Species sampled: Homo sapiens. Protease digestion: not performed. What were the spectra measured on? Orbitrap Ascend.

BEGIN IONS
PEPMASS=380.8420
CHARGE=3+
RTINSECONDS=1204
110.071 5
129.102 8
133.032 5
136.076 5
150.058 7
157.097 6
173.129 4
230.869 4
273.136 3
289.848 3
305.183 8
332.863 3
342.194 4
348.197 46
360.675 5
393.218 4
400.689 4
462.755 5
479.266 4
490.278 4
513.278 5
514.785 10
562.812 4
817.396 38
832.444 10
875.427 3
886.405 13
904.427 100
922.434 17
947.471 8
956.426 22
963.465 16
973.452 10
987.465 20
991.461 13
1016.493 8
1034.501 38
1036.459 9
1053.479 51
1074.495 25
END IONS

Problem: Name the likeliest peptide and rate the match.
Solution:
* SPYRREDSM (prob. 0.98)

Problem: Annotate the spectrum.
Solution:
150.058 y1 +M
956.426 y7
1053.479 y8 +P
904.427 b7
991.461 b8 +S
1036.459 y8-NH3
973.452 b8-H2O
157.097 a2
963.465 a8
817.396 int PYRRED
136.076 imm(Y)

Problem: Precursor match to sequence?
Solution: Taking 380.8416 as the calculated m/z, the error equals +1.1 ppm.

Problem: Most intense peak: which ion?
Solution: What appears at m/z 904.427 is b7, namely the first 7 residues (SPYRRED), charge 1+.